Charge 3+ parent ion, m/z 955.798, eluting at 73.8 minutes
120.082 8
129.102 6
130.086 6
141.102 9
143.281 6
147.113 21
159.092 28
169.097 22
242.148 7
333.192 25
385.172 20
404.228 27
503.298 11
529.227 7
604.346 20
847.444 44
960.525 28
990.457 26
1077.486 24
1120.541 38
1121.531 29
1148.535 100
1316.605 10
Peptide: YVLTGRYDSAPATDGSGTALGWTVAWK with a sodium ion in place of a proton (+21.982 Da); the site is not settled
Assignment confidence: 40%
Precursor neutral mass: 2864.372 Da
Peak labels:
b10: 1148.535
y7: 847.444
a10: 1120.541
W immonium: 159.092
y8: 960.525
y3: 404.228
b8: 990.457
y2: 333.192
b9: 1077.486
int. AP: 169.097
y1: 147.113
int. PATD: 385.172
y5: 604.346
y4: 503.298
b12: 1316.605
int. AP-CO: 141.102
int. PATDGS: 529.227
int. ALG: 242.148
y1-H2O: 129.102
y1-NH3: 130.086

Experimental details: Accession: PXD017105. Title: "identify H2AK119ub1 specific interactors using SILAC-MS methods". The sample comes from Homo sapiens. Sample conditions: strain: HEK293T; material: nuclear extract pull-down; extract: mononucleosome pull-down, in-gel digest; bait: H2AK119ub1 mononucleosome and unmodified H2A mononucleosome mixed. Digestion of the proteins employed trypsin. Fragment spectra were generated by HCD and measured on Q Exactive.